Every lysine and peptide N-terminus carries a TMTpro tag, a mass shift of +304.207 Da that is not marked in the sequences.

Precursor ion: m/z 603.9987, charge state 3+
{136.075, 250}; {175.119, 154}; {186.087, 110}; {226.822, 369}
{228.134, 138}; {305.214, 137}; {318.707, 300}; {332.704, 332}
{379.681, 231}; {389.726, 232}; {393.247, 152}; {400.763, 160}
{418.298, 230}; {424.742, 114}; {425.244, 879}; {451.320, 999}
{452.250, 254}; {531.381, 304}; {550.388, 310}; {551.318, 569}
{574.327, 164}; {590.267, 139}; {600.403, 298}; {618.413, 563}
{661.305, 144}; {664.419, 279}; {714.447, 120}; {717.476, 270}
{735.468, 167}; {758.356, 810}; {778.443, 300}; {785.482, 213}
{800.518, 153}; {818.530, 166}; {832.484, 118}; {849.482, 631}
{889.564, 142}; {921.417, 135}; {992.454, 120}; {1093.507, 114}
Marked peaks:
y1	175.119
y4	590.267
y5	661.305
y6	758.356
y6^2	379.681
y7	921.417
y8	992.454
y9	1093.507
b1	418.298
b2	531.381
b3	618.413
b4	717.476
b5	818.530
b6	889.564
b3-18	600.403
b5-18	800.518
Y immonium	136.075
whole tag	305.214
Peptide candidates:
1) ILSVTAYPAHYDR: 99%
PTMs: only the fixed ones
Calculated mass: 1808.9746 Da
Error: -0.2 ppm
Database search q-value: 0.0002
Neutral mass: 1808.974 Da
Residues the ladder does not order: H10-D12

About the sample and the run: Protein cleavage by trypsin. The instrument in this experiment was Orbitrap Fusion Lumos.